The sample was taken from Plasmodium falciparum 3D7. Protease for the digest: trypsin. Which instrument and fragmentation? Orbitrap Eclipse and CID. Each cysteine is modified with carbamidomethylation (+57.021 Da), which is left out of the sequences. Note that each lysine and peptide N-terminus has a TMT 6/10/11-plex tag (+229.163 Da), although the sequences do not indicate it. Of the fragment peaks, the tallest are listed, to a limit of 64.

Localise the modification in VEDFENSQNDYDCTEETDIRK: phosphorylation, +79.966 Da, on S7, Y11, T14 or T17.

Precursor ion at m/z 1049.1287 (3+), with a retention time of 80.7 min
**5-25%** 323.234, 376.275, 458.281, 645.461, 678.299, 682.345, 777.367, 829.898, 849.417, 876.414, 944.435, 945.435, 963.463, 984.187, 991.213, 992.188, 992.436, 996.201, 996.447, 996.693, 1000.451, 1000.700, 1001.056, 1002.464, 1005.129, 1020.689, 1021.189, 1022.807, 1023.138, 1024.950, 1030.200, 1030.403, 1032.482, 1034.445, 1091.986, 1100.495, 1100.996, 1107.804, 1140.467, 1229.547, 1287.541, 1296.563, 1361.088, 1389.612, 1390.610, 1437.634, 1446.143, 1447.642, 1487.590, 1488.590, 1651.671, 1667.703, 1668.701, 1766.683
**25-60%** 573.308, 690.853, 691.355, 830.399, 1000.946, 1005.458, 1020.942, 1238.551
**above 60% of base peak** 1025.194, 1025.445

Placement on S7 fits y11++ at 829.898, y13++ at 944.435 and b10+ at 1487.590; placement on Y11 does not. Looking at y9++ at 690.853, y11++ at 829.898 and b10+ at 1487.590, the match is with S7, not with T14. The ions y9++ at 690.853, y11++ at 829.898 and b10+ at 1487.590 fit S7 and not T17. Answer: S7 (VEDFENS(+79.97)QNDYDCTEETDIRK).

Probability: 0.99
Ion assignments:
323.234	y3++
376.275	y1+
458.281	b2+
573.308	b3+
645.461	y3+
682.345	y9-NH3++
690.853	y9++
691.355	y9++ isotope
829.898	y11++
830.399	y11++ isotope
849.417	b5+
944.435	y13++
963.463	b6+
1032.482	b7-H3PO4+
1140.467	y16-NH3++
1389.612	b10-H3PO4+
1390.610	b10-H3PO4+ isotope
1487.590	b10+
1488.590	b10+ isotope
1667.703	b12-H3PO4+